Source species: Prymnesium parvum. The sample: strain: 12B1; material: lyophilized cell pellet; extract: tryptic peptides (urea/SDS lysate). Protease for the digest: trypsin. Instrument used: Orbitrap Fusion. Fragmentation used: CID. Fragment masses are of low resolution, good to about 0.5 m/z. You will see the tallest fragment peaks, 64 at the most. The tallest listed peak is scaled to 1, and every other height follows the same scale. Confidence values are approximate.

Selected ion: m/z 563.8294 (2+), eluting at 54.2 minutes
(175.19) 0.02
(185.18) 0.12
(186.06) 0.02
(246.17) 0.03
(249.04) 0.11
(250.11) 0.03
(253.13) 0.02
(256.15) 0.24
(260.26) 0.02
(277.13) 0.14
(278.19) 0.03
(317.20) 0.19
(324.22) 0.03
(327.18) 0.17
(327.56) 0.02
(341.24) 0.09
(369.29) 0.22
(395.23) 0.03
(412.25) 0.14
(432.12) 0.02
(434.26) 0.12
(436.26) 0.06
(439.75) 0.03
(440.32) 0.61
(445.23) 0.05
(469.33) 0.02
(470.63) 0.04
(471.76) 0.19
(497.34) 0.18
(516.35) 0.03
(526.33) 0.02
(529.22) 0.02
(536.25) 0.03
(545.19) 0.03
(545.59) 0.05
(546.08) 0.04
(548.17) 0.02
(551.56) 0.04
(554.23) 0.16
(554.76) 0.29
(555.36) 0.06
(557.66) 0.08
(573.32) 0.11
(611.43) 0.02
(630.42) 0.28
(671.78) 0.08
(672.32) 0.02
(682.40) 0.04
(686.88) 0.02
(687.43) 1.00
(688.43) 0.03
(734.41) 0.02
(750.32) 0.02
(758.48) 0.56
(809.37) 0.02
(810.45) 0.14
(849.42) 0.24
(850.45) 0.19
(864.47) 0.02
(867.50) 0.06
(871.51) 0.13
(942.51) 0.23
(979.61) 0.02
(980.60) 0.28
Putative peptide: AIALAGGGAQGLK (prob. 99%)
PTMs: none
Calculated mass: 1125.6506 Da
Matched intensity: 78%
Backbone bonds with an ion: 11 of 12
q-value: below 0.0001
Taxon: Prymnesium parvum
Precursor neutral mass: 1125.644 Da
Peaks accounted for: b2 (185.18) | b3 (256.15) | y2 (260.26) | y3 (317.20) | a4 (341.24) | b4 (369.29) | a5 (412.25) | y10++ (436.26) | b5 (440.32) | y4 (445.23) | a6 (469.33) | y11++ (471.76) | b6 (497.34) | y5 (516.35) | a7 (526.33) | b7-H2O (536.25) | b7 (554.23) | prec-H2O++ (554.76) | y6 (573.32) | b8 (611.43) | y7 (630.42) | b9 (682.40) | y8 (687.43) | y8 iso1 (688.43) | y9 (758.48) | b10 (810.45) | b11-H2O (849.42) | b11 (867.50) | y10 (871.51) | y11 (942.51) | b12 (980.60)